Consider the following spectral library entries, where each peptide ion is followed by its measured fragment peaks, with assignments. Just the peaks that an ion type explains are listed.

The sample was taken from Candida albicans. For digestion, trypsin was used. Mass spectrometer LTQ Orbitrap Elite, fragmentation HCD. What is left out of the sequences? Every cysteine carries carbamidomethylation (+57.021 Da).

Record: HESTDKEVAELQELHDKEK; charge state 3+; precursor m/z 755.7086
> 102.056/53 [imm(E)]
> 110.072/999 [imm(H)]
> 129.103/293 [y1-H2O+]
> 130.087/91 [y1-NH3+]
> 147.114/141 [y1+]
> 201.088/59 [int AE]
> 239.115/238 [a2+]
> 244.131/63 [int DK]
> 249.099/136 [b2-H2O+]
> 253.094/58 [int HD]
> 258.110/46 [int QE]
> 258.147/130 [y2-H2O+]
> 267.110/573 [b2+]
> 276.157/99 [y2+]
> 354.141/53 [b3+]
> 381.191/61 [int HDK]
> 404.253/159 [y3+]
> 405.177/122 [b7-H2O++]
> 414.182/129 [b7++]
> 463.717/86 [b8++]
> 499.236/58 [b9++]
> 519.283/112 [y4+]
> 563.756/75 [b10++]
> 570.220/177 [b5+]
> 570.311/60 [y9++]
> 620.299/67 [b11++]
> 656.340/223 [y5+]
> 670.351/61 [y11++]
> 698.314/78 [b6+]
> 748.849/49 [b13++]
> 749.709/93 [precursor-H2O+++]
> 750.040/155 [precursor-NH3+++]
> 769.426/132 [y6+]
> 809.346/86 [b7-H2O+]
> 827.355/60 [b7+]
> 848.457/44 [y14++]
> 880.455/46 [y7-H2O+]
> 898.467/148 [y7+]
> 926.426/64 [b8+]
> 931.433/44 [b16++]
> 991.498/63 [y17-NH3++]
> 1000.009/183 [y17++]
> 1009.501/115 [y8-NH3+]
> 1026.529/141 [y8+]
> 1055.525/43 [y18-H2O++]
> 1064.534/113 [y18++]
> 1126.510/57 [b10+]
> 1139.613/144 [y9+]
> 1268.654/112 [y10+]
> 1339.693/136 [y11+]
> 1438.766/51 [y12+]
How sure: almost certain, 99%

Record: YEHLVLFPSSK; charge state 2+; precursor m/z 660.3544
> 102.056/285 [imm(E)]
> 110.072/999 [imm(H)]
> 120.082/619 [imm(F)]
> 129.103/782 [y1-H2O+]
> 130.087/379 [y1-NH3+]
> 136.076/488 [imm(Y)]
> 147.114/696 [y1+]
> 157.098/134 [int PS-CO]
> 185.093/256 [int PS]
> 223.157/204 [int HL-CO]
> 234.146/370 [y2+]
> 251.151/315 [int HL]
> 267.110/127 [int EH]
> 272.126/283 [int PSS]
> 321.179/129 [y3+]
> 400.222/135 [y4-H2O+]
> 418.232/818 [y4+]
> 430.175/532 [b3+]
> 514.309/246 [y9++]
> 543.258/193 [b4+]
> 565.303/217 [y5+]
> 642.328/533 [b5+]
> 678.388/187 [y6+]
> 777.458/315 [y7+]
> 890.546/164 [y8+]
How sure: almost certain, 99%

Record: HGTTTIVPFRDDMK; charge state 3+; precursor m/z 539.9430
> 104.054/110 [imm(M)]
> 110.072/999 [imm(H)]
> 120.082/51 [imm(F)]
> 129.103/364 [y1-H2O+]
> 130.087/265 [y1-NH3+]
> 147.114/397 [y1+]
> 167.094/88 [a2+]
> 195.089/490 [b2+]
> 278.155/362 [y2+]
> 296.137/106 [b3+]
> 379.176/62 [b4-H2O+]
> 397.183/46 [b4+]
> 454.721/82 [y7++]
> 480.223/315 [b5-H2O+]
> 498.234/314 [b5+]
> 516.257/39 [int PFRD]
> 583.323/89 [a6+]
> 593.308/226 [b6-H2O+]
> 611.318/243 [b6+]
> 631.287/285 [int PFRDD]
> 670.836/155 [b12++]
> 710.387/49 [b7+]
> 762.330/57 [int PFRDDM]
> 890.429/73 [y7-H2O+]
> 891.411/97 [y7-NH3+]
> 908.434/731 [y7+]
> 1007.502/97 [y8+]
How sure: almost certain, 99%